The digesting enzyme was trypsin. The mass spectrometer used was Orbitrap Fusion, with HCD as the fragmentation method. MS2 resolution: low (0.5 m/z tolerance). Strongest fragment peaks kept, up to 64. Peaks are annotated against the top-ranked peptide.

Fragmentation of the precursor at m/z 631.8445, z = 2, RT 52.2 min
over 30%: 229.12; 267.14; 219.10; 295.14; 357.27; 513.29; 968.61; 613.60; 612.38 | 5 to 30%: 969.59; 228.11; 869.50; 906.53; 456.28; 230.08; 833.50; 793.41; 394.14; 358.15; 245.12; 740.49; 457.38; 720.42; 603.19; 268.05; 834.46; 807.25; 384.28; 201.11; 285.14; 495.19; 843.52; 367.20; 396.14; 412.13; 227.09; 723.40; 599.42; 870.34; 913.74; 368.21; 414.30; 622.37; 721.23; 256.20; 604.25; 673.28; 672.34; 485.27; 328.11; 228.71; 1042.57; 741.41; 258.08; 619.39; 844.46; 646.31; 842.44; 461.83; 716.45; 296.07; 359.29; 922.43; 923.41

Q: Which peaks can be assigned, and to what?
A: 229.12 is y(2) | 267.14 is a(2) | 295.14 is b(2) | 357.27 is y(3) | 968.61 is y(9) | 612.38 is y(6) | 969.59 is y(9) iso1 | 869.50 is y(8) | 906.53 is b(8) | 456.28 is y(4) | 394.14 is b(3) | 740.49 is y(7) | 495.19 is a(4) | 723.40 is y(7)-NH3 | 870.34 is y(8) iso1 | 741.41 is y(7) iso1

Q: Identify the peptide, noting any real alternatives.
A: YMVEQGVVKPL 99%

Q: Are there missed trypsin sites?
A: There are none.

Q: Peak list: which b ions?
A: b2, b3 and b8.

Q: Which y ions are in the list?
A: y2, y3, y4, y6, y7, y8 and y9.